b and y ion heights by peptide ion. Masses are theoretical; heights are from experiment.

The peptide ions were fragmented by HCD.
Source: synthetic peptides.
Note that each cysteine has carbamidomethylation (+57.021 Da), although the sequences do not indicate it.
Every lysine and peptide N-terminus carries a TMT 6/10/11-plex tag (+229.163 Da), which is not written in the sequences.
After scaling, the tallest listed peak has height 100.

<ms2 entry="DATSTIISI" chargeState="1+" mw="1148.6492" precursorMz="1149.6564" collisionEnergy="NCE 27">
<mzs>345.197 416.234 517.282 604.314 705.362 818.446 931.530 1018.562</mzs>
<intensities>8 8 14 11 41 87 100 32</intensities>
<ion>"b(1)+" "b(2)+" "b(3)+" "b(4)+" "b(5)+" "b(6)+" "b(7)+" "b(8)+"</ion>
</ms2>

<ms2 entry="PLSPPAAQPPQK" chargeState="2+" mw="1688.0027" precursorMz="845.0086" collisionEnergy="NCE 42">
<mzs>327.223 376.276 440.307 504.334 527.339 581.843 601.387 624.392 698.440 792.482 826.498 863.519 897.536 968.573 991.577 1065.625 1162.678</mzs>
<intensities>6 28 58 12 64 3 43 2 100 9 2 9 2 1 7 3 4</intensities>
<ion>"b(1)+" "y(1)+" "b(2)+" "y(2)+" "b(3)+" "y(9)++" "y(3)+" "b(4)+" "y(4)+" "b(6)+" "y(5)+" "b(7)+" "y(6)+" "y(7)+" "b(8)+" "y(8)+" "y(9)+"</ion>
</ms2>

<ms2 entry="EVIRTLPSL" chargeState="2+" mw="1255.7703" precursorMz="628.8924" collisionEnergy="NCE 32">
<mzs>132.102 219.134 316.187 359.213 364.237 414.761 429.271 449.790 458.281 471.303 519.829 563.345 571.365 686.420 799.504 898.572 941.598</mzs>
<intensities>2 7 100 26 17 19 5 1 15 31 16 33 10 5 11 15 11</intensities>
<ion>"y(1)+" "y(2)+" "y(3)+" "b(1)+" "b(4)++" "b(5)++" "y(4)+" "y(8)++" "b(2)+" "b(6)++" "b(7)++" "b(8)++" "b(3)+" "y(6)+" "y(7)+" "y(8)+" "b(6)+"</ion>
</ms2>

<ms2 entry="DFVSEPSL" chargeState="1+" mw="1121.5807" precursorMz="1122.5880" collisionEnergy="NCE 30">
<mzs>219.134 316.187 345.197 492.266 591.334 678.366 807.409 904.461 991.493</mzs>
<intensities>1 7 14 27 43 30 100 5 6</intensities>
<ion>"y(2)+" "y(3)+" "b(1)+" "b(2)+" "b(3)+" "b(4)+" "b(5)+" "b(6)+" "b(7)+"</ion>
</ms2>

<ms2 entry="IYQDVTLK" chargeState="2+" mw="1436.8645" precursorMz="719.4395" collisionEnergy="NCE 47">
<mzs>343.254 376.276 489.360 506.318 590.407 634.376 689.476 749.403 804.503 848.472 932.561 949.519 1095.625</mzs>
<intensities>100 69 24 25 21 11 11 64 5 6 3 5 2</intensities>
<ion>"b(1)+" "y(1)+" "y(2)+" "b(2)+" "y(3)+" "b(3)+" "y(4)+" "b(4)+" "y(5)+" "b(5)+" "y(6)+" "b(6)+" "y(7)+"</ion>
</ms2>

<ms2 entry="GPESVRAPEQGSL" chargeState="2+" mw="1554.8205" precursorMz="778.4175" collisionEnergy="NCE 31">
<mzs>132.102 219.134 276.155 287.192 384.244 404.214 428.248 463.766 512.293 513.287 576.814 600.319 630.309 635.325 640.843 669.354 699.387 701.346 712.870 855.489 857.448 926.526 956.516 1043.548 1152.621 1172.591 1269.643</mzs>
<intensities>7 13 4 76 3 15 36 24 8 50 100 15 36 5 46 33 26 20 62 15 10 9 5 22 5 2 27</intensities>
<ion>"y(1)+" "y(2)+" "y(3)+" "b(1)+" "b(2)+" "y(4)+" "b(6)++" "b(7)++" "b(8)++" "b(3)+" "b(9)++" "b(4)+" "y(6)+" "y(12)++" "b(10)++" "b(11)++" "b(5)+" "y(7)+" "b(12)++" "b(6)+" "y(8)+" "b(7)+" "y(9)+" "y(10)+" "b(9)+" "y(11)+" "y(12)+"</ion>
</ms2>

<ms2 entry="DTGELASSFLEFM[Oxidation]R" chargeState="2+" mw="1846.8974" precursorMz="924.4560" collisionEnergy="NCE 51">
<mzs>175.119 345.197 446.245 503.266 632.309 745.393 816.430 903.462 990.494</mzs>
<intensities>42 50 15 26 100 38 20 8 4</intensities>
<ion>"y(1)+" "b(1)+" "b(2)+" "b(3)+" "b(4)+" "b(5)+" "b(6)+" "b(7)+" "b(8)+"</ion>
</ms2>

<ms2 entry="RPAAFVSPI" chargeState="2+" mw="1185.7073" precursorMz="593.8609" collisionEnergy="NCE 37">
<mzs>132.102 229.155 313.203 316.187 386.271 386.737 436.271 479.787 528.314 625.398 772.467 871.535 958.567</mzs>
<intensities>1 100 3 14 11 20 17 26 4 4 15 10 15</intensities>
<ion>"y(1)+" "y(2)+" "b(4)++" "y(3)+" "b(1)+" "b(5)++" "b(6)++" "b(7)++" "b(8)++" "b(4)+" "b(5)+" "b(6)+" "b(7)+"</ion>
</ms2>

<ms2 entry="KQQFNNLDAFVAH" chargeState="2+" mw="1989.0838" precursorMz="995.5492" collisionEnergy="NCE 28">
<mzs>156.077 227.114 326.182 473.251 544.288 587.428 609.853 666.395 723.909 759.427 832.962 882.496 918.014 1331.784 1446.811 1517.848 1763.984</mzs>
<intensities>42 36 13 8 16 6 4 6 34 40 78 84 100 5 14 6 3</intensities>
<ion>"y(1)+" "y(2)+" "y(3)+" "y(4)+" "y(5)+" "b(1)+" "b(6)++" "b(7)++" "b(8)++" "b(9)++" "b(10)++" "b(11)++" "b(12)++" "b(7)+" "b(8)+" "b(9)+" "b(11)+"</ion>
</ms2>

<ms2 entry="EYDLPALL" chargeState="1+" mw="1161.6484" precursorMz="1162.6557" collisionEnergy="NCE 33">
<mzs>132.102 245.186 359.213 413.276 522.276 637.303 750.387 847.440 918.477 1031.561</mzs>
<intensities>2 1 11 3 7 100 38 7 15 8</intensities>
<ion>"y(1)+" "y(2)+" "b(1)+" "y(4)+" "b(2)+" "b(3)+" "b(4)+" "b(5)+" "b(6)+" "b(7)+"</ion>
</ms2>

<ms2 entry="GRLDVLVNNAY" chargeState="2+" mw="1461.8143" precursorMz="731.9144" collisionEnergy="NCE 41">
<mzs>182.081 253.118 385.740 442.282 443.293 491.816 548.837 556.377 605.859 671.404 770.472 883.556 982.625 1096.668 1210.711</mzs>
<intensities>26 10 52 86 14 40 100 5 45 95 50 64 24 36 10</intensities>
<ion>"y(1)+" "y(2)+" "b(5)++" "b(6)++" "b(2)+" "b(7)++" "b(8)++" "b(3)+" "b(9)++" "b(4)+" "b(5)+" "b(6)+" "b(7)+" "b(8)+" "b(9)+"</ion>
</ms2>